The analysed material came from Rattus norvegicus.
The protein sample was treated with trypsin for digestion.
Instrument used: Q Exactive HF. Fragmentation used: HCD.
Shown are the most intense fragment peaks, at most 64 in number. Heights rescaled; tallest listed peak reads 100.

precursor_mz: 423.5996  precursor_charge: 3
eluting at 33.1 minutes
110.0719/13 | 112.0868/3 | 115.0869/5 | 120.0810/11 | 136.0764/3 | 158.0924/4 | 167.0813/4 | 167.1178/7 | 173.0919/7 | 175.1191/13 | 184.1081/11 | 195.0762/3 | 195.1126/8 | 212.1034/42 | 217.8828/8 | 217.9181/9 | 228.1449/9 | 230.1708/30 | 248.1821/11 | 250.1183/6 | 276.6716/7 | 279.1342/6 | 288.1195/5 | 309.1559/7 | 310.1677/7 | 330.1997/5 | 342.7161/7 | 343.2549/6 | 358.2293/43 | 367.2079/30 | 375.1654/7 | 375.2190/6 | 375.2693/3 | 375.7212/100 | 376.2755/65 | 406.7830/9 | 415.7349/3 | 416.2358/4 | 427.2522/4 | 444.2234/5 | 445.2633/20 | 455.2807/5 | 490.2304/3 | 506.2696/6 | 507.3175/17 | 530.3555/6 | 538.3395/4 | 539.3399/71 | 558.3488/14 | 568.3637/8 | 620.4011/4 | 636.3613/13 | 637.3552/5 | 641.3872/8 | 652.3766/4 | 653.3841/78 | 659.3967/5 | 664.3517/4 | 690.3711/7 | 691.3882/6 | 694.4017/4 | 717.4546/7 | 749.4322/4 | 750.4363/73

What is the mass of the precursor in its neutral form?
It comes to 1267.777 Da, via (m/z − 1.00728) × 3.

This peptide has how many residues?
7 residues.

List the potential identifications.
1) (+229.16)-QPPPLMK(+229.16): secure

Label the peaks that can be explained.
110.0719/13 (unassigned) | 112.0868/3 (unassigned) | 115.0869/5 (unassigned) | 120.0810/11 (unassigned) | 136.0764/3 (unassigned) | 158.0924/4 (unassigned) | 167.0813/4 (unassigned) | 167.1178/7 (unassigned) | 173.0919/7 (unassigned) | 175.1191/13 (unassigned) | 184.1081/11 (unassigned) | 195.0762/3 (unassigned) | 195.1126/8 (unassigned) | 212.1034/42 (unassigned) | 217.8828/8 (unassigned) | 217.9181/9 (unassigned) | 228.1449/9 (unassigned) | 230.1708/30 (tag ion) | 248.1821/11 (unassigned) | 250.1183/6 (unassigned) | 276.6716/7 (unassigned) | 279.1342/6 (unassigned) | 288.1195/5 (unassigned) | 309.1559/7 (unassigned) | 310.1677/7 (unassigned) | 330.1997/5 (unassigned) | 342.7161/7 (unassigned) | 343.2549/6 (unassigned) | 358.2293/43 (b1) | 367.2079/30 (unassigned) | 375.1654/7 (unassigned) | 375.2190/6 (unassigned) | 375.2693/3 (unassigned) | 375.7212/100 (unassigned) | 376.2755/65 (y1) | 406.7830/9 (unassigned) | 415.7349/3 (unassigned) | 416.2358/4 (unassigned) | 427.2522/4 (unassigned) | 444.2234/5 (unassigned) | 445.2633/20 (unassigned) | 455.2807/5 (b2) | 490.2304/3 (unassigned) | 506.2696/6 (unassigned) | 507.3175/17 (y2) | 530.3555/6 (unassigned) | 538.3395/4 (unassigned) | 539.3399/71 (unassigned) | 558.3488/14 (unassigned) | 568.3637/8 (unassigned) | 620.4011/4 (y3) | 636.3613/13 (unassigned) | 637.3552/5 (unassigned) | 641.3872/8 (unassigned) | 652.3766/4 (unassigned) | 653.3841/78 (unassigned) | 659.3967/5 (unassigned) | 664.3517/4 (unassigned) | 690.3711/7 (unassigned) | 691.3882/6 (unassigned) | 694.4017/4 (unassigned) | 717.4546/7 (y4) | 749.4322/4 (unassigned) | 750.4363/73 (unassigned)

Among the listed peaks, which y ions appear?
y1, y2, y3 and y4.

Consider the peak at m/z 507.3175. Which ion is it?
The ion y2 gives the peak at m/z 507.3175; it corresponds to the last 2 residues (MK), charge 1+.

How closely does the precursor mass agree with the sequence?
+3.3 ppm, based on a calculated m/z of 423.5982.